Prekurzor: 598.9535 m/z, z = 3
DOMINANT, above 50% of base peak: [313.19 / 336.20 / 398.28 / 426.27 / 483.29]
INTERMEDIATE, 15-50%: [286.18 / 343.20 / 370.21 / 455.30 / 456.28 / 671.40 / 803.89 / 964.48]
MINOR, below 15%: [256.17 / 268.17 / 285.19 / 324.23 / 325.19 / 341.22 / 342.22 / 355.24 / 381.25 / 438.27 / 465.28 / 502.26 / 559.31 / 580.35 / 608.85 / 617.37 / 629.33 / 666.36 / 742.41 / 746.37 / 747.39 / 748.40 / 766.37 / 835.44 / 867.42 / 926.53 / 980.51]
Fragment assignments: 671.40 (y6); 336.20 (y6²⁺); 559.31 (y10²⁺); 608.85 (y11²⁺ +V); 666.36 (y12²⁺ +D); 746.37 (y13²⁺ +C[Carbamidomethyl]); 803.89 (y14²⁺ +D)
First choice: STDC[Carbamidomethyl]DVALFDPGVSRR 0.90
Modified residues: carbamidomethylation on C4 | Molecular formula: C74H119N23O27S | Intensity explained: 17% | Protein match: FHA domain protein (MXAN_1361, Q1DCK5) | Protein positions: 29-44
Probable co-eluting peptide: SFESMANLATK (2+, m/z 599.79): 617.37 (y6); 748.40 (y7); 835.44 (y8); 964.48 (y9)

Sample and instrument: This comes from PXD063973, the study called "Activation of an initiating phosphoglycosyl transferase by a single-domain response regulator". The sample was obtained from Myxococcus xanthus DK 1622. Conditions of this sample: strain: DK1622 background; material: cells. The proteins were cleaved with trypsin. Measured on Orbitrap Exploris 480 (HCD).